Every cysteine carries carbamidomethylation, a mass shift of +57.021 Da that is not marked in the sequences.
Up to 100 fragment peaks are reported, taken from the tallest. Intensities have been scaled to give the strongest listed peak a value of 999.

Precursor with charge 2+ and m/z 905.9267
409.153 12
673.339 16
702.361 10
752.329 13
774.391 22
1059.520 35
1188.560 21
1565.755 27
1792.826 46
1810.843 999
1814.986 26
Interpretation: NMYK[hydroxyisobutyryl]EGDLTHFNQK
Confidence: low, 40%
Also possible: something else - low, 60%
Fragment matches: b3 at 409.153, y5 at 673.339, b5 at 752.329, y6 at 774.391, y9 at 1059.520, y10 at 1188.560, y12 at 1565.755, p at 1810.843

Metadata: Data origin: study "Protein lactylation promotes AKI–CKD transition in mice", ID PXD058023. Sample source (organism): Mus musculus. Sample details: material: kidney. Protein digestion was performed with trypsin. Instrument: timsTOF Pro. Charge deconvolution was applied to those fragments whose charge was readable.